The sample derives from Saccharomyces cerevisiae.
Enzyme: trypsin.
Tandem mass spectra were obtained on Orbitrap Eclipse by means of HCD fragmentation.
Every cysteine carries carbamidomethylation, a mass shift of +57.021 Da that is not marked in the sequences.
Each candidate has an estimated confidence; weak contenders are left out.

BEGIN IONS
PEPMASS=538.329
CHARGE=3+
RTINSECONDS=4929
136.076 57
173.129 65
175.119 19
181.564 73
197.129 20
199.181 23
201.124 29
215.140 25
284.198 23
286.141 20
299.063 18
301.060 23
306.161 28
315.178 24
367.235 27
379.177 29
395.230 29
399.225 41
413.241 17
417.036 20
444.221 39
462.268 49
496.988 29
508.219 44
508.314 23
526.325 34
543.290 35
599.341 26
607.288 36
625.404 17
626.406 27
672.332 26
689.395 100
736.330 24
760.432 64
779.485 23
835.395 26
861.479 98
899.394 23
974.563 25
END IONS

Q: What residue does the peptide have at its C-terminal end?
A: Arginine, R.

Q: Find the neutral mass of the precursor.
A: 1611.965 Da, the result of (m/z minus 1.00728) times 3.

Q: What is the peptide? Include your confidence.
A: {"ELGLLIITAGK(ac)STVR": "confident, 99%"}

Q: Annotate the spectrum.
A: 175.119 is y1 | 215.140 is a2 | 284.198 is LGL internal | 395.230 is b4-H2O | 413.241 is b4 | 462.268 is y4 | 508.314 is b5-H2O | 526.325 is b5 | 689.395 is y6 | 760.432 is y7 | 861.479 is y8 | 974.563 is y9

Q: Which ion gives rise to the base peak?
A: The ion observed at m/z 689.395 is y6. It represents the last 6 residues (GKSTVR), charge 1+.

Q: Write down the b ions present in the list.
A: b4 and b5.

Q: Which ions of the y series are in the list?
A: y1, y4, y6, y7, y8 and y9.

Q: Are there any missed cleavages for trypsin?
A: No missed sites.